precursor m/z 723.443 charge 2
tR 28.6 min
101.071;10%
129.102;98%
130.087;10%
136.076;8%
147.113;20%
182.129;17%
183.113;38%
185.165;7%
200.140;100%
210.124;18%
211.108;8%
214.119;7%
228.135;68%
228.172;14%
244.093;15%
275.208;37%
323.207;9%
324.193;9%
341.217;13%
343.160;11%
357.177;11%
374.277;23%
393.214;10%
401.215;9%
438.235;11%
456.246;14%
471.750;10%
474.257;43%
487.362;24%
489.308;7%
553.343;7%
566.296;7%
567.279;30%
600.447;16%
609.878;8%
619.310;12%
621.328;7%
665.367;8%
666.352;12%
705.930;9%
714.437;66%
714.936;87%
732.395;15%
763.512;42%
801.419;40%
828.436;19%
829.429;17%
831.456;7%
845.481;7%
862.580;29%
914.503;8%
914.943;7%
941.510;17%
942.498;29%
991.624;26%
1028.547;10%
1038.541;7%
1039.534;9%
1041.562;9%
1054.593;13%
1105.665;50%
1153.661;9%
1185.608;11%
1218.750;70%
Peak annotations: 147.113 [y1] | 275.208 [y2] | 374.277 [y3] | 487.362 [y4] | 600.447 [y5] | 763.512 [y6] | 862.580 [y7] | 991.624 [y8] | 1105.665 [y9] | 1218.750 [y10] | 609.878 [y10++] | 228.135 [b2] | 341.217 [b3] | 129.102 [y1-H2O] | 130.087 [y1-NH3] | 210.124 [b2-H2O] | 211.108 [b2-NH3] | 323.207 [b3-H2O] | 324.193 [b3-NH3] | 438.235 [b4-NH3] | 566.296 [b5-H2O] | 567.279 [b5-NH3] | 665.367 [b6-H2O] | 666.352 [b6-NH3] | 828.436 [b7-H2O] | 941.510 [b8-H2O] | 942.498 [b8-NH3] | 1054.593 [b9-H2O] | 1153.661 [b10-H2O] | 101.071 [a1] | 200.140 [a2] | 714.437 [prec-H2O++] | 714.936 [prec-NH3++] | 228.172 [internal VK] | 244.093 [internal NE] | 343.160 [internal NEV] | 357.177 [internal LNE] | 456.246 [internal VLNE] | 489.308 [internal VYII] | 136.076 [Y immonium]
Leading candidate: QVLNEVYIIVKK
Confidence: 0.99
Not ruled out: none in contention
Bonds covered: 10 of 11
Species: Methanococcus maripaludis
Observed mass: 1444.871 Da
Residues the ladder does not order: Q1-V2
Likely also present: ILKGESAENVVNLPMVPTEK/3 at m/z 723.39, with 474.257 [y4] | 801.419 [y7] | 914.503 [y8] | 1028.547 [y9] | 1041.562 [b10]

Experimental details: Species in the dataset: Nitratidesulfovibrio vulgaris str. Hildenborough and Methanococcus maripaludis S2. Protease for the digest: trypsin. Fragmentation by HCD; spectra measured on Orbitrap Exploris 480.